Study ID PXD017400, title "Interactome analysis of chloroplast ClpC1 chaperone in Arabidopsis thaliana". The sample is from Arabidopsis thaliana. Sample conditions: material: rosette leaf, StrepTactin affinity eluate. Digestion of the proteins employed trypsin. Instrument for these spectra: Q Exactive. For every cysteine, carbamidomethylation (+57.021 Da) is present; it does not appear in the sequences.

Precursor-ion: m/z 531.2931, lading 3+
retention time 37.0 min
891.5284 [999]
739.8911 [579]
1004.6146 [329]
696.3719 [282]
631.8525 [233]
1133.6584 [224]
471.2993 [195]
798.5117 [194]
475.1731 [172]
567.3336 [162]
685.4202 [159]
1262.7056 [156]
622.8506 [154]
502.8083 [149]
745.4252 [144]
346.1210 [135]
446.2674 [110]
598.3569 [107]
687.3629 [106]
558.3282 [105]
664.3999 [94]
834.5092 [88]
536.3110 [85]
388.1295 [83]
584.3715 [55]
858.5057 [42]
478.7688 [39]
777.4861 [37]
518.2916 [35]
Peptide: LSEEEIGGLKELFK, probability 99%
Formula: C72H118N16O24; Precursor mass error: +4.4 ppm; Matched intensity: 75%; Observed mass: 1590.857 Da; Residues the ladder does not order: E11-K14
Matched peaks: 891.53 (y(8)+), 739.89 (y(13)++), 1004.61 (y(9)+), 696.37 (y(12)++), 631.85 (y(11)++), 1133.66 (y(10)+), 567.33 (y(10)++), 1262.71 (y(11)+), 622.85 (y(11)-H2O++), 502.81 (y(9)++), 446.27 (y(8)++), 687.36 (y(12)-H2O++), 558.33 (y(10)-H2O++), 664.40 (y(5)+), 834.51 (y(7)+), 536.31 (y(4)+), 777.49 (y(6)+), 518.29 (y(4)-H2O+)